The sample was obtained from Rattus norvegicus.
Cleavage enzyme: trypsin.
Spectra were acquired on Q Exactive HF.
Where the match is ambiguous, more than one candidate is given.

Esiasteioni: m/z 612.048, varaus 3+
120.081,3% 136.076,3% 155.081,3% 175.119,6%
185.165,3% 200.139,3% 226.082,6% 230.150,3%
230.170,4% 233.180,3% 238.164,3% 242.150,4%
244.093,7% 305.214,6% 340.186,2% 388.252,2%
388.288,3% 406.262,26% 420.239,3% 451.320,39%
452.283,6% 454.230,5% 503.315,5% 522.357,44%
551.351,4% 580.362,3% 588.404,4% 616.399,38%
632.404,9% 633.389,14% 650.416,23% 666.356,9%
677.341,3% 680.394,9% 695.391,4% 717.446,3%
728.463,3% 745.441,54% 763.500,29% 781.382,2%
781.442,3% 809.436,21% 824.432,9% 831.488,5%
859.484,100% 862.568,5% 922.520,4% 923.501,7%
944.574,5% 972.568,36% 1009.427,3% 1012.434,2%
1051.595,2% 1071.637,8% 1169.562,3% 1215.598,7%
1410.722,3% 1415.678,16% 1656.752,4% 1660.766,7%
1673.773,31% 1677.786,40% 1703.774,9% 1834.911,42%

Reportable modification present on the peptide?
Yes - a TMTpro tag on the N-terminus and a TMTpro tag on K11.

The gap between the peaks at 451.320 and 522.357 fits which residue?
Observed 71.037, residue mass 71.037, matched to alanine (A).

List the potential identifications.
1. [TMTpro]-TPLENLVLQAK[TMTpro] 99%

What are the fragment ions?
226.082: int EN-18, 242.150: int LQ, 244.093: int EN, 305.214: intact tag, 340.186: int PLE, 406.262: b1, 451.320: y1, 454.230: int PLEN, 503.315: b2, 522.357: y2, 588.404: a3, 616.399: b3, 632.404: y3-18, 633.389: y3-17, 650.416: y3, 717.446: a4, 745.441: b4, 763.500: y4, 831.488: a5, 859.484: b5, 862.568: y5, 944.574: a6, 972.568: b6, 1071.637: b7

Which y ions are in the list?
y1, y2, y3, y4 and y5.